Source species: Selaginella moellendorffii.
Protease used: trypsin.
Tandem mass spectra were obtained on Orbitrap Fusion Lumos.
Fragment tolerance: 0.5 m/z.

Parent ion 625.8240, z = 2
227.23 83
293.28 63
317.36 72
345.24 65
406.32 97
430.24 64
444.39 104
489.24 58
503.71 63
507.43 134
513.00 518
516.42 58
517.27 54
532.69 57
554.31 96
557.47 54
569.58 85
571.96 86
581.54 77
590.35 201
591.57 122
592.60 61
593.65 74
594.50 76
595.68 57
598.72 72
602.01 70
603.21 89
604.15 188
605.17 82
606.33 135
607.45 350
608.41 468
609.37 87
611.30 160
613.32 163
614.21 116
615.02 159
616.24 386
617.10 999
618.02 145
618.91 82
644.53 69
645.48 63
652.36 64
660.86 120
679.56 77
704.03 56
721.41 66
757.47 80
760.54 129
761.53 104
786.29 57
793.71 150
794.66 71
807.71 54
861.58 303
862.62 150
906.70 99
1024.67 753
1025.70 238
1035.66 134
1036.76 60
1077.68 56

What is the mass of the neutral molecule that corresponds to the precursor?
1249.633 Da, which is the difference m/z − 1.00728 multiplied by 2.

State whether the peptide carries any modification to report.
No modifications to list.

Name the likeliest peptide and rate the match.
ILYTDNDVAAR
Reliability: high, 95%

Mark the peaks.
y3 317.36, y7 760.54, y8 861.58, y9 1024.67, y9(2+) 513.00, y10(2+) 569.58, b2 227.23, b5 606.33, p-H2O(2+) 617.10, y8 isotope 862.62, y9 isotope 1025.70

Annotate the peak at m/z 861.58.
m/z 861.58 is y8: the last 8 residues (TDNDVAAR), charge 1+.

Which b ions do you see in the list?
b2 and b5.

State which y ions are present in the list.
y3, y7, y8, y9 and y10.

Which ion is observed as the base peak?
m/z 617.10 = p-H2O(2+); the whole peptide after loss of water.